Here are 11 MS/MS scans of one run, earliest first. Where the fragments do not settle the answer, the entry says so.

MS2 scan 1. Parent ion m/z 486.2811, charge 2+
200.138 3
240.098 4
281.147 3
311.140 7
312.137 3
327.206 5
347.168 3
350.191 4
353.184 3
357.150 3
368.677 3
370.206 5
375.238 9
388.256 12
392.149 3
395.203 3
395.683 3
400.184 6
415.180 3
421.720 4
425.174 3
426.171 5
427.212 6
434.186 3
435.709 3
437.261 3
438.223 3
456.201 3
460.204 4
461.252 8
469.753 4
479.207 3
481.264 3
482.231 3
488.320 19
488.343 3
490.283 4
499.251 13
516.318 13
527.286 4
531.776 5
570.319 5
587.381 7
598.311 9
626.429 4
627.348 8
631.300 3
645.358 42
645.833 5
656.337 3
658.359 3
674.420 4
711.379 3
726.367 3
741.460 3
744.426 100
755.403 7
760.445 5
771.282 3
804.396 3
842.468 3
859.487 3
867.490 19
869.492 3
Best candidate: NIVEQAAVK (85%)
PTMs: none
Identified fragments:
200.138 3 a2
240.098 4 unknown
281.147 3 unknown
311.140 7 unknown
312.137 3 unknown
327.206 5 b3
347.168 3 unknown
350.191 4 unknown
353.184 3 unknown
357.150 3 unknown
368.677 3 unknown
370.206 5 unknown
375.238 9 unknown
388.256 12 y4
392.149 3 unknown
395.203 3 unknown
395.683 3 unknown
400.184 6 internal EQAA
415.180 3 unknown
421.720 4 unknown
425.174 3 unknown
426.171 5 unknown
427.212 6 unknown
434.186 3 unknown
435.709 3 unknown
437.261 3 unknown
438.223 3 unknown
456.201 3 unknown
460.204 4 unknown
461.252 8 unknown
469.753 4 unknown
479.207 3 unknown
481.264 3 unknown
482.231 3 unknown
488.320 19 unknown
488.343 3 unknown
490.283 4 unknown
499.251 13 unknown
516.318 13 y5
527.286 4 unknown
531.776 5 unknown
570.319 5 unknown
587.381 7 unknown
598.311 9 unknown
626.429 4 unknown
627.348 8 y6-18
631.300 3 unknown
645.358 42 y6
645.833 5 unknown
656.337 3 unknown
658.359 3 unknown
674.420 4 unknown
711.379 3 unknown
726.367 3 b7
741.460 3 unknown
744.426 100 y7
755.403 7 unknown
760.445 5 unknown
771.282 3 unknown
804.396 3 unknown
842.468 3 unknown
859.487 3 unknown
867.490 19 unknown
869.492 3 unknown

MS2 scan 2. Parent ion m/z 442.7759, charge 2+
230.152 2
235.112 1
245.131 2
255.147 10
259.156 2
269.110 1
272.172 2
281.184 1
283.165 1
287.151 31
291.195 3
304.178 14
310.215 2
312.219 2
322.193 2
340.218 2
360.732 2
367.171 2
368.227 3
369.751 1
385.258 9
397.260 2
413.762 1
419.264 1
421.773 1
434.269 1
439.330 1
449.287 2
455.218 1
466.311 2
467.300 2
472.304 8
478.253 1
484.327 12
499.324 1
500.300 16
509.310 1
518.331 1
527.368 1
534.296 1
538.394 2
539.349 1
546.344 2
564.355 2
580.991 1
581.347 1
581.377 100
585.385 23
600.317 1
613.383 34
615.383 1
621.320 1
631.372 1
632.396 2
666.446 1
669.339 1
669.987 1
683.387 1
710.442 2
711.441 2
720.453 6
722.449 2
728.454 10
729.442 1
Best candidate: FRPVLPR (90%)
PTMs: none
Identified fragments:
230.152 2 unknown
235.112 1 unknown
245.131 2 unknown
255.147 10 y2-17
259.156 2 unknown
269.110 1 unknown
272.172 2 y2
281.184 1 unknown
283.165 1 unknown
287.151 31 b2-17
291.195 3 y5(2+)
304.178 14 b2
310.215 2 internal PVL
312.219 2 unknown
322.193 2 unknown
340.218 2 unknown
360.732 2 y6-17(2+)
367.171 2 unknown
368.227 3 y3-17
369.751 1 unknown
385.258 9 y3
397.260 2 unknown
413.762 1 unknown
419.264 1 unknown
421.773 1 unknown
434.269 1 precursor-17(2+)
439.330 1 unknown
449.287 2 unknown
455.218 1 unknown
466.311 2 unknown
467.300 2 y4-17
472.304 8 a4
478.253 1 unknown
484.327 12 y4
499.324 1 unknown
500.300 16 b4
509.310 1 unknown
518.331 1 unknown
527.368 1 unknown
534.296 1 unknown
538.394 2 unknown
539.349 1 unknown
546.344 2 unknown
564.355 2 y5-17
580.991 1 unknown
581.347 1 unknown
581.377 100 y5
585.385 23 a5
600.317 1 unknown
613.383 34 b5
615.383 1 unknown
621.320 1 unknown
631.372 1 unknown
632.396 2 unknown
666.446 1 unknown
669.339 1 unknown
669.987 1 unknown
683.387 1 unknown
710.442 2 b6
711.441 2 unknown
720.453 6 y6-17
722.449 2 unknown
728.454 10 unknown
729.442 1 unknown

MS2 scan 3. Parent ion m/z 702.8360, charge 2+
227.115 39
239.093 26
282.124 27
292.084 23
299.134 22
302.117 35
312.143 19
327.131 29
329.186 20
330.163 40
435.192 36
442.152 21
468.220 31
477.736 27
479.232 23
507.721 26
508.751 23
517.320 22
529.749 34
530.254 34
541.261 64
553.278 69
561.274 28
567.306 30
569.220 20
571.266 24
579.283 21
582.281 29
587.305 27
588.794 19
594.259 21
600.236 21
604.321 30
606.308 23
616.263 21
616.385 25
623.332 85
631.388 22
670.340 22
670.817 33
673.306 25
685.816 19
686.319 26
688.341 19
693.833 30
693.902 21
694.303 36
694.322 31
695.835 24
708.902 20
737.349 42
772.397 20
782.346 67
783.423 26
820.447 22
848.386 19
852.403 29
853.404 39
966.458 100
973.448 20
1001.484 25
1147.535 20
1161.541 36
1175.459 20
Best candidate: SRPPDNDWYVR (50%)
Identified fragments:
227.115 39 b2-17
239.093 26 unknown
282.124 27 unknown
292.084 23 unknown
299.134 22 unknown
302.117 35 unknown
312.143 19 unknown
327.131 29 internal PDN
329.186 20 unknown
330.163 40 unknown
435.192 36 unknown
442.152 21 unknown
468.220 31 unknown
477.736 27 unknown
479.232 23 unknown
507.721 26 unknown
508.751 23 unknown
517.320 22 unknown
529.749 34 unknown
530.254 34 unknown
541.261 64 unknown
553.278 69 b5
561.274 28 unknown
567.306 30 unknown
569.220 20 unknown
571.266 24 unknown
579.283 21 unknown
582.281 29 unknown
587.305 27 unknown
588.794 19 unknown
594.259 21 unknown
600.236 21 unknown
604.321 30 unknown
606.308 23 y4-17
616.263 21 unknown
616.385 25 unknown
623.332 85 y4
631.388 22 unknown
670.340 22 unknown
670.817 33 unknown
673.306 25 unknown
685.816 19 unknown
686.319 26 unknown
688.341 19 unknown
693.833 30 precursor-18(2+)
693.902 21 unknown
694.303 36 unknown
694.322 31 precursor-17(2+)
695.835 24 unknown
708.902 20 unknown
737.349 42 unknown
772.397 20 unknown
782.346 67 b7
783.423 26 unknown
820.447 22 unknown
848.386 19 unknown
852.403 29 y6
853.404 39 unknown
966.458 100 unknown
973.448 20 unknown
1001.484 25 unknown
1147.535 20 unknown
1161.541 36 y9
1175.459 20 unknown

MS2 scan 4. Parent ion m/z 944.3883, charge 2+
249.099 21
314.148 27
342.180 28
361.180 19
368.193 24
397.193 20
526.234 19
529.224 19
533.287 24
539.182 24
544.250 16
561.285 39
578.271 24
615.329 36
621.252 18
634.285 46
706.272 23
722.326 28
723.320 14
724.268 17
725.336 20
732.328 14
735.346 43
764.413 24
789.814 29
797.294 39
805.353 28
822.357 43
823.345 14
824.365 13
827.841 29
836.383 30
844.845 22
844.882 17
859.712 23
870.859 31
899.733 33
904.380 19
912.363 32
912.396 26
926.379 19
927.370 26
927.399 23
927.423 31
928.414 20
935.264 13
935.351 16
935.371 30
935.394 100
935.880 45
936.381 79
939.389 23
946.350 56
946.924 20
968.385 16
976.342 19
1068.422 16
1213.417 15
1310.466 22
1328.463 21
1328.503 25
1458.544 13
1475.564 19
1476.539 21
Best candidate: none found

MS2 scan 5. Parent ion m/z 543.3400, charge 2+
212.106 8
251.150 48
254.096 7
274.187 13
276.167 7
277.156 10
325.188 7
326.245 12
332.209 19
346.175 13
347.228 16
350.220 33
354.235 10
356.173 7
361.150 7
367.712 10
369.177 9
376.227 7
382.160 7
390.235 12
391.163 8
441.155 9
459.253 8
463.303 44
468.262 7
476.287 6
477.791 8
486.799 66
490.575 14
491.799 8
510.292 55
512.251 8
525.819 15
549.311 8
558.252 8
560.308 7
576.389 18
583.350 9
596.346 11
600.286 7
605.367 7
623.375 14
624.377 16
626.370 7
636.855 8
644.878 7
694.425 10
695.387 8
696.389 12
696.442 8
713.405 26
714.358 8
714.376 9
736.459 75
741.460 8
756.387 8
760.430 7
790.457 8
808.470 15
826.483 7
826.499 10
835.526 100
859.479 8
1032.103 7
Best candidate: no reliable match

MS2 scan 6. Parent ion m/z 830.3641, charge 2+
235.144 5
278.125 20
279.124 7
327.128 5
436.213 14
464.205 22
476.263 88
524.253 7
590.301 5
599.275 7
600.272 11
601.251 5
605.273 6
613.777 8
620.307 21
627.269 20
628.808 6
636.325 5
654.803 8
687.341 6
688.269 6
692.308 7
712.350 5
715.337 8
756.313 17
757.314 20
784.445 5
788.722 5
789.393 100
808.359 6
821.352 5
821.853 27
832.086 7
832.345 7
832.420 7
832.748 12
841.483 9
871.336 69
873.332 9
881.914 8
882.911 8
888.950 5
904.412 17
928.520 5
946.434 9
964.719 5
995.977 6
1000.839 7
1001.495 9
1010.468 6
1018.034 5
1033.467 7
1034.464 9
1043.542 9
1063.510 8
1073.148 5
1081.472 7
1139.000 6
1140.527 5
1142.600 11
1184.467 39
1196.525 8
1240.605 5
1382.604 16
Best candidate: unassigned

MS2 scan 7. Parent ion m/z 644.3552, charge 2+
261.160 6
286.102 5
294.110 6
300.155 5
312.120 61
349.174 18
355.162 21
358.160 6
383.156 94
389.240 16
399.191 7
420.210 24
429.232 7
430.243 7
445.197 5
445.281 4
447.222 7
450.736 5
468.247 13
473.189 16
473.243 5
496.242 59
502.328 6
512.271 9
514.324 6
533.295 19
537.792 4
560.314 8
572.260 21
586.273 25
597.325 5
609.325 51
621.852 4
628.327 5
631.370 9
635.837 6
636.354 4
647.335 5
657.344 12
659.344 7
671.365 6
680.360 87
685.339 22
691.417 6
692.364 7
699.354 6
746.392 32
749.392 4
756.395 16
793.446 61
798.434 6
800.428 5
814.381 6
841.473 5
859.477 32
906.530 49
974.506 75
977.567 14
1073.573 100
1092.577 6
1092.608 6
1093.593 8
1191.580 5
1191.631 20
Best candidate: TIVDLDEIIEK (98%)
PTMs: none
Identified fragments:
261.160 6 unknown
286.102 5 unknown
294.110 6 unknown
300.155 5 unknown
312.120 61 unknown
349.174 18 unknown
355.162 21 unknown
358.160 6 internal LDE
383.156 94 unknown
389.240 16 y3
399.191 7 unknown
420.210 24 unknown
429.232 7 b4
430.243 7 y7(2+)
445.197 5 unknown
445.281 4 unknown
447.222 7 unknown
450.736 5 unknown
468.247 13 unknown
473.189 16 internal DLDE
473.243 5 unknown
496.242 59 unknown
502.328 6 y4
512.271 9 unknown
514.324 6 unknown
533.295 19 unknown
537.792 4 unknown
560.314 8 unknown
572.260 21 unknown
586.273 25 unknown
597.325 5 unknown
609.325 51 unknown
621.852 4 unknown
628.327 5 unknown
631.370 9 y5
635.837 6 precursor-17(2+)
636.354 4 unknown
647.335 5 unknown
657.344 12 b6
659.344 7 unknown
671.365 6 unknown
680.360 87 unknown
685.339 22 unknown
691.417 6 unknown
692.364 7 unknown
699.354 6 unknown
746.392 32 y6
749.392 4 unknown
756.395 16 unknown
793.446 61 unknown
798.434 6 unknown
800.428 5 unknown
814.381 6 unknown
841.473 5 y7-18
859.477 32 y7
906.530 49 unknown
974.506 75 y8
977.567 14 unknown
1073.573 100 y9
1092.577 6 unknown
1092.608 6 unknown
1093.593 8 unknown
1191.580 5 unknown
1191.631 20 unknown

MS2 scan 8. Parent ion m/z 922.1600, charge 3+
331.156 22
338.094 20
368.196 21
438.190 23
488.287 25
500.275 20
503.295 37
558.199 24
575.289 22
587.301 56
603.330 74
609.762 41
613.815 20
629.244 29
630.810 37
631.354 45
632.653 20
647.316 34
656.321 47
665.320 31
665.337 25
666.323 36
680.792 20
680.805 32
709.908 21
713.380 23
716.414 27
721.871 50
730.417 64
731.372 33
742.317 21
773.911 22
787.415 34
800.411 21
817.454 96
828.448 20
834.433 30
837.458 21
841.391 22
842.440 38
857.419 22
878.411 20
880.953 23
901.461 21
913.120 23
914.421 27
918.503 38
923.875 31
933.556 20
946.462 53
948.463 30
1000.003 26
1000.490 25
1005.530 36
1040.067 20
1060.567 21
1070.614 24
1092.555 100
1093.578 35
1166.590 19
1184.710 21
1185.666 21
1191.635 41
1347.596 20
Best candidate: unidentified

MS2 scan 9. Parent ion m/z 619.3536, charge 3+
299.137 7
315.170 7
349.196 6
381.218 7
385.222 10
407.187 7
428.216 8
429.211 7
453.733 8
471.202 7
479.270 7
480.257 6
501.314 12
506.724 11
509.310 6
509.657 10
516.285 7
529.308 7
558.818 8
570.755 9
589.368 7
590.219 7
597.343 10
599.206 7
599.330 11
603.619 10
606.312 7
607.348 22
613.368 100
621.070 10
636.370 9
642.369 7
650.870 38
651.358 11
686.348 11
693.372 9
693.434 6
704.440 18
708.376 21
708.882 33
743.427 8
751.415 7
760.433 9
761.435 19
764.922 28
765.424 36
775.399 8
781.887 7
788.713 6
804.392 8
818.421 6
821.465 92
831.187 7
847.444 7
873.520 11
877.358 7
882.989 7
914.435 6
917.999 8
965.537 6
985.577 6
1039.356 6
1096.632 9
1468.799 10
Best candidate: unknown

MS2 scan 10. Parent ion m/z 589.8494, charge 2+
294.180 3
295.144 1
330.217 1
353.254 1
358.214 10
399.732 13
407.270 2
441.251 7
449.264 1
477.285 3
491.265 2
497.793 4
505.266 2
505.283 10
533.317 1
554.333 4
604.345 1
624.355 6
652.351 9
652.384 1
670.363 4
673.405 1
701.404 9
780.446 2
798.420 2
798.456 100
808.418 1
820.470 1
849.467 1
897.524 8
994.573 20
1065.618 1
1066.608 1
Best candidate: LAPVPLFFFK (98%)
PTMs: none
Identified fragments:
294.180 3 y2
295.144 1 internal FF
330.217 1 unknown
353.254 1 unknown
358.214 10 internal PLF
399.732 13 y6(2+)
407.270 2 unknown
441.251 7 y3
449.264 1 y7(2+)
477.285 3 unknown
491.265 2 unknown
497.793 4 y8(2+)
505.266 2 unknown
505.283 10 internal PLFF
533.317 1 unknown
554.333 4 internal PVPLF
604.345 1 unknown
624.355 6 unknown
652.351 9 internal PLFFF
652.384 1 unknown
670.363 4 unknown
673.405 1 unknown
701.404 9 y5
780.446 2 unknown
798.420 2 unknown
798.456 100 y6
808.418 1 unknown
820.470 1 unknown
849.467 1 unknown
897.524 8 y7
994.573 20 y8
1065.618 1 y9
1066.608 1 unknown

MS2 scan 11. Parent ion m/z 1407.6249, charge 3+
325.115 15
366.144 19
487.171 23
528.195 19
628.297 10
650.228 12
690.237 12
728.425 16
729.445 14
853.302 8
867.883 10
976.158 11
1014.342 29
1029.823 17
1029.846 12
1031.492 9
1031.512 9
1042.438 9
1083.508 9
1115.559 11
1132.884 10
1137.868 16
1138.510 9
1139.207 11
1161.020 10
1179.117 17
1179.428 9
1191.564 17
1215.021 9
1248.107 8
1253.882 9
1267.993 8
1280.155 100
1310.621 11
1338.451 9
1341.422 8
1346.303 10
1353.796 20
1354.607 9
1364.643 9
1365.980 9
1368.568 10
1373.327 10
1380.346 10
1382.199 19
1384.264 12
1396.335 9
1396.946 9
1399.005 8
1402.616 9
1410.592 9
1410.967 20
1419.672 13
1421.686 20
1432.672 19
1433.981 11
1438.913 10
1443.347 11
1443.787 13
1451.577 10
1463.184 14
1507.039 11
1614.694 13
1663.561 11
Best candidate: unidentified

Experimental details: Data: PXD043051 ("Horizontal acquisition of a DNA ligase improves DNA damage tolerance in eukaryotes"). The biological material was derived from Adineta vaga. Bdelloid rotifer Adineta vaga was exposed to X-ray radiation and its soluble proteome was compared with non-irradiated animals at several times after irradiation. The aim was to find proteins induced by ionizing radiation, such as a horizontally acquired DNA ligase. Sample details: material: whole animal soluble protein extract. The digest was prepared with trypsin. Instrument | timsTOF Pro.